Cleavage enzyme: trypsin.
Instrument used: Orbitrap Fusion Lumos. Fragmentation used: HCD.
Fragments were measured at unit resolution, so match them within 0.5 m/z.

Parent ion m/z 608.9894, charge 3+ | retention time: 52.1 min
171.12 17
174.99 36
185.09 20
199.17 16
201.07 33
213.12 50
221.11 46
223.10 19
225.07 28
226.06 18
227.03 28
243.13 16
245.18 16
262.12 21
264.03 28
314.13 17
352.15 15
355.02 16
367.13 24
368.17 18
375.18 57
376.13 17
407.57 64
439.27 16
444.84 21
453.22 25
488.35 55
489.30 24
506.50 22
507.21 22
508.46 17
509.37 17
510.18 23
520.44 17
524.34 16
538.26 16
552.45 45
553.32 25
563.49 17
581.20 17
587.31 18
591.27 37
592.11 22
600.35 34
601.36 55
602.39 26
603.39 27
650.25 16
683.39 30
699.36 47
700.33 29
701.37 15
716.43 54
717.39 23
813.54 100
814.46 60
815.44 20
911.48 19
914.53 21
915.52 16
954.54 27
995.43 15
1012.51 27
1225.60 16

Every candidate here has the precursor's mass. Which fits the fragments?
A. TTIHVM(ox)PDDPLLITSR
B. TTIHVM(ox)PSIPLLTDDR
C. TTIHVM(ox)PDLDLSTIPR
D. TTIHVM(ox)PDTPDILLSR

Best fit: D

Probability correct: 99%
Peaks accounted for:
ion	m/z
y_7	813.54
y_7 13C	814.46
y_3	375.18
y_5	601.36
y_4	488.35
y_6	716.43
b_6	699.36
b_5	552.45
y_1 or a_2	174.99
b_9	1012.51
y_5 13C	602.39
b_4	453.22
y_4 13C	489.30
y_6 13C	717.39
b_9++	507.21
y_8	914.53
y_2	262.12
b_2-H2O	185.09
b_8	911.48
y_3 13C	376.13
a_5	524.34
y_8 13C	915.52